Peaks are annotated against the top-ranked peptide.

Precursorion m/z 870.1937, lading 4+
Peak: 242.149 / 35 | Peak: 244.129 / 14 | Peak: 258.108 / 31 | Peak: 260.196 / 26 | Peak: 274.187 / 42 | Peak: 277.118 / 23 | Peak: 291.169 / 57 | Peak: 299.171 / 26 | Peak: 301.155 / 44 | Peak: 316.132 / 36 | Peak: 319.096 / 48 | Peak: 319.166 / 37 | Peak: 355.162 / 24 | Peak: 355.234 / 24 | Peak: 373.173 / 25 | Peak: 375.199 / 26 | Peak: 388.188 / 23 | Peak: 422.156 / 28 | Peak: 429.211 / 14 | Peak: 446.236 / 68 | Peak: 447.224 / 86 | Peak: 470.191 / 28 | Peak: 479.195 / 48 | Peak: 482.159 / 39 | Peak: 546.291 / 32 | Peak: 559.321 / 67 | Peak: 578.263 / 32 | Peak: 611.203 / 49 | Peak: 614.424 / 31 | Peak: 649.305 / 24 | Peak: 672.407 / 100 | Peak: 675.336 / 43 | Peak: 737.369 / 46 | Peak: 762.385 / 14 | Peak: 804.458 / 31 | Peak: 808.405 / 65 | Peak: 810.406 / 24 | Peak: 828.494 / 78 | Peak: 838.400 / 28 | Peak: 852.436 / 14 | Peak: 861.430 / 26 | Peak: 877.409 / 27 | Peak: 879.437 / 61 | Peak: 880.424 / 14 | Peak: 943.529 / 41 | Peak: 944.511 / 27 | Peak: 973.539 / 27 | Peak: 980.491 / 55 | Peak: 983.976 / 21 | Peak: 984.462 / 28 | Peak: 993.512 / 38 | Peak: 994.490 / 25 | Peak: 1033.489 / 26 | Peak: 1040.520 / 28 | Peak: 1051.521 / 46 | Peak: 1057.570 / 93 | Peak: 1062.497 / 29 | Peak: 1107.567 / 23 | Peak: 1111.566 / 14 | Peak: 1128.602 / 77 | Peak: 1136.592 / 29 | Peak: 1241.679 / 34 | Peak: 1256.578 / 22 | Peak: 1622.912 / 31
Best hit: unassigned

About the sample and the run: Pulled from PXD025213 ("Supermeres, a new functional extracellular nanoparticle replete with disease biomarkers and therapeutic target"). The sample is from Homo sapiens. Digestion protease: trypsin. Tandem mass spectra were obtained on Q Exactive Plus by means of HCD fragmentation.